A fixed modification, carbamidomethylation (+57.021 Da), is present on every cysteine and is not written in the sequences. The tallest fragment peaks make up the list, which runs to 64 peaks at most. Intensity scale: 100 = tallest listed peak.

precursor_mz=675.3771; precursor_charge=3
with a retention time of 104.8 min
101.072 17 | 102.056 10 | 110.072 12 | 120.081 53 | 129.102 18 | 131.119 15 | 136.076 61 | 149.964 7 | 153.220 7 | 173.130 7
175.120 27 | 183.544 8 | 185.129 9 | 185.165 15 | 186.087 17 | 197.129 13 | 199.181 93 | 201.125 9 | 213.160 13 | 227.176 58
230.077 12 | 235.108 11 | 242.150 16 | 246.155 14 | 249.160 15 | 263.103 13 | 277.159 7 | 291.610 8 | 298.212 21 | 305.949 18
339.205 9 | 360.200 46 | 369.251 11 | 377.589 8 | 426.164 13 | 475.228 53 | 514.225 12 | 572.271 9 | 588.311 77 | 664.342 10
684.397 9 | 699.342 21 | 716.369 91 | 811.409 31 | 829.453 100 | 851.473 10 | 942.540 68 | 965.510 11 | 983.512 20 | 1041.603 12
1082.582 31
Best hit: ILAATVDNANVLLQIDNAR
Probability: 0.99
Other candidates: nothing close
PTMs: none | Bonds covered: 13 of 18 | From protein: Keratin, type I cytoskeletal 14 (Krt14, Q61781) | Location: 182-200 | Taxon: Mus musculus | Precursor neutral mass: 2023.109 Da | Order not fixed by the main ion series: T5-D7, N8-N10
Fragment ions:
immonium Q: 101.072
TV-CO internal: 173.130
y1: 175.120
LA internal: 185.129
VL-CO internal: 185.165
NA internal: 186.087
a2: 199.181
TV internal: 201.125
VL internal: 213.160
b2: 227.176
DN internal: 230.077
LQ internal: 242.150
y2: 246.155
b3: 298.212
y3: 360.200
b4: 369.251
y4: 475.228
y5: 588.311
b7: 684.397
y6-NH3: 699.342
y6: 716.369
y7: 829.453
b9-H2O: 851.473
y8: 942.540
b10-H2O: 965.510
b10: 983.512
y9: 1041.603
b11: 1082.582

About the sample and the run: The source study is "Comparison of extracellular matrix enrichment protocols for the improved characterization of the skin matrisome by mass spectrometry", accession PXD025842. The sample is from Mus musculus. The study compares four protocols for enriching extracellular matrix proteins from mouse back skin (compartmental enrichment, chemical decellularization, enzymatic decellularization with phospholipase A2, and detergent solubility profiling) against total skin lysates. Each protocol yields several sequential extraction-buffer fractions plus an insoluble pellet, all analysed by proteomics. Three mice were processed in parallel with all protocols. Cleaved with trypsin. Instrument: Q Exactive HF.